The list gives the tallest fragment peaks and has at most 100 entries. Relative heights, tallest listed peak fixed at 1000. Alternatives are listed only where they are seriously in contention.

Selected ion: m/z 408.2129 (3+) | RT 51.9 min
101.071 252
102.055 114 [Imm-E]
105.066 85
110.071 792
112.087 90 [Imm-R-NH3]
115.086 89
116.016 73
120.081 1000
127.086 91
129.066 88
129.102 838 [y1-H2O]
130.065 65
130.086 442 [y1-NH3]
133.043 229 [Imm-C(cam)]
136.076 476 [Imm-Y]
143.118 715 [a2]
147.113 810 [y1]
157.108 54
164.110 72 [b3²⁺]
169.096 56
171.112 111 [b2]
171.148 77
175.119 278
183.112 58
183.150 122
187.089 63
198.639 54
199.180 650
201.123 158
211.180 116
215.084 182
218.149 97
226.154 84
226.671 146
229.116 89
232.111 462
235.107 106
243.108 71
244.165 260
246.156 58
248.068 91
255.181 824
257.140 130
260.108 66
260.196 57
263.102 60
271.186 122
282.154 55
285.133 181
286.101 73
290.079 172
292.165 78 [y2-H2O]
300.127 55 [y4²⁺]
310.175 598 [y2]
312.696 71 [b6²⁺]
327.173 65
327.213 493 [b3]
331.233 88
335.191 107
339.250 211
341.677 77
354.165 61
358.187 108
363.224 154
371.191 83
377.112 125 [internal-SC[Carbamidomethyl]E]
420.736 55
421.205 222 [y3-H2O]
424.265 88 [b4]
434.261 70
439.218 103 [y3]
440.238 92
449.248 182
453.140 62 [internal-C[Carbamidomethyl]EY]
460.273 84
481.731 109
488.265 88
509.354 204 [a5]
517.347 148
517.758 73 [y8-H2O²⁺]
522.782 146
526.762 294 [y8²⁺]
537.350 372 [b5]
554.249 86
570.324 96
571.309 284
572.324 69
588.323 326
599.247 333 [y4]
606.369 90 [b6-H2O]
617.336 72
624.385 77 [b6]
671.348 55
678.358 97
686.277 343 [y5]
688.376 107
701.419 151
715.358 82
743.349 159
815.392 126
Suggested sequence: GLRPLSC[Carbamidomethyl]EYK - almost certain
Modifications: carbamidomethylation on C7
Elemental formula: C53H87N15O16S
Calculated mass: 1221.6176 Da
Bond coverage: 8 of 9
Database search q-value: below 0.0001
Observed mass: 1221.617 Da
Residues whose order the peaks leave open: G1-L2

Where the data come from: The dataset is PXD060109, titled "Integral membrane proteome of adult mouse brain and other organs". The sample originates from Mus musculus. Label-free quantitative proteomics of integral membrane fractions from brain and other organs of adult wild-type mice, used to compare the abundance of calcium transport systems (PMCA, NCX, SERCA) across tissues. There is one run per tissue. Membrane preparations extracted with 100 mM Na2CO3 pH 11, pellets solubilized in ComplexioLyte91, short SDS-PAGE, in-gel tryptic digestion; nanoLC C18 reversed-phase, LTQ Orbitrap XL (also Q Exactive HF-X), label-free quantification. Experimental condition: genotype: wild type; material: lung; extract: integral membrane fraction (carbonate-extracted); time: adult. Protease used: trypsin.